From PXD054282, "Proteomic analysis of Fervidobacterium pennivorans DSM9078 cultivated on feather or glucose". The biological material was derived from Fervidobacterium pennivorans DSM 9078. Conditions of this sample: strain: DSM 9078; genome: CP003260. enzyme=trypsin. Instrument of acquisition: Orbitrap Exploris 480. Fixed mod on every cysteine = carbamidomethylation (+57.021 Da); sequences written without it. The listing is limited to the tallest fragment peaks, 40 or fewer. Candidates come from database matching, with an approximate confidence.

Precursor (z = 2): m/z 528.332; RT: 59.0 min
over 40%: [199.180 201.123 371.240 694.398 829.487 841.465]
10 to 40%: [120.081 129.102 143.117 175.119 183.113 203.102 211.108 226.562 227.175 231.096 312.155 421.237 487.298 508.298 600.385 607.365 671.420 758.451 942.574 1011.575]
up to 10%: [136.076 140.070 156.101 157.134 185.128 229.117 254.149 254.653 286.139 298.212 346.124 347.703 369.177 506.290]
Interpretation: ILASAIGLAAR
ID confidence: 99%
Theoretical neutral mass: 1054.6499 Da | Explained intensity: 38% | Bond coverage: 7 of 10 | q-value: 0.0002 | Source protein: Type II secretory pathway, component PulD (Ferpe_1676, H9UDZ1) | Order not shown by the fragments: G7-A10
Fragment ions:
mz,ion
829.49,y9
199.18,a2
227.18,b2
758.45,y8
487.30,y5
175.12,y1
600.39,y6
942.57,y10
671.42,y7
298.21,b3